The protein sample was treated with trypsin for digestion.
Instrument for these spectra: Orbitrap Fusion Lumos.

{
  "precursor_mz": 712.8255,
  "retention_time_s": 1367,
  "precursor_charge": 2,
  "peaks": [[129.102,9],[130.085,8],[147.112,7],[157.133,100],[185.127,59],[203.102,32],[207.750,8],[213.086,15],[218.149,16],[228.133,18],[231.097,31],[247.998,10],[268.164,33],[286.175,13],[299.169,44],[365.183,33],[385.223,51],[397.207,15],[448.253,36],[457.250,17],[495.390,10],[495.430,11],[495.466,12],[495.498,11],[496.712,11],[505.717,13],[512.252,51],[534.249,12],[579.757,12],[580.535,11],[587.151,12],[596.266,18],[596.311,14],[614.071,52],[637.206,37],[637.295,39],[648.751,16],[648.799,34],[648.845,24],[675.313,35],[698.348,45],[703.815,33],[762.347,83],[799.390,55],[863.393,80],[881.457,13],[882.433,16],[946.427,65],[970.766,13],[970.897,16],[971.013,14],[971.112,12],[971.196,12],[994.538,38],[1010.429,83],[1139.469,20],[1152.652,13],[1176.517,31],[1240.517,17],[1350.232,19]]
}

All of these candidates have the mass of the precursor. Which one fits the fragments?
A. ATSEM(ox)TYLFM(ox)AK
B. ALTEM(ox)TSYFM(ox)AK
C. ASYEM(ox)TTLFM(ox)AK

B
Matched b and y ions per candidate: 4 for A, 13 for B and 4 for C.

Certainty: 99%
Fragment assignments:
| m/z | ion |
|---|---|
| 147.112 | y1 |
| 218.149 | y2 |
| 365.183 | y3 |
| 512.252 | y4 |
| 675.313 | y5 |
| 762.347 | y6 |
| 863.393 | y7 |
| 1010.429 | y8 |
| 505.717 | y8++ |
| 1139.469 | y9 |
| 1240.517 | y10 |
| 185.127 | b2 |
| 286.175 | b3 |
| 129.102 | y1-H2O |
| 130.085 | y1-NH3 |
| 448.253 | y4-CH4SO |
| 698.348 | y6-CH4SO |
| 799.390 | y7-CH4SO |
| 946.427 | y8-CH4SO |
| 496.712 | y8-H2O++ |
| 1176.517 | y10-CH4SO |
| 268.164 | b3-H2O |
| 397.207 | b4-H2O |
| 157.133 | a2 |
| 703.815 | prec-H2O++ |
| 203.102 | int(TE-CO) |
| 213.086 | int(TE-H2O) |
| 231.097 | int(TE) |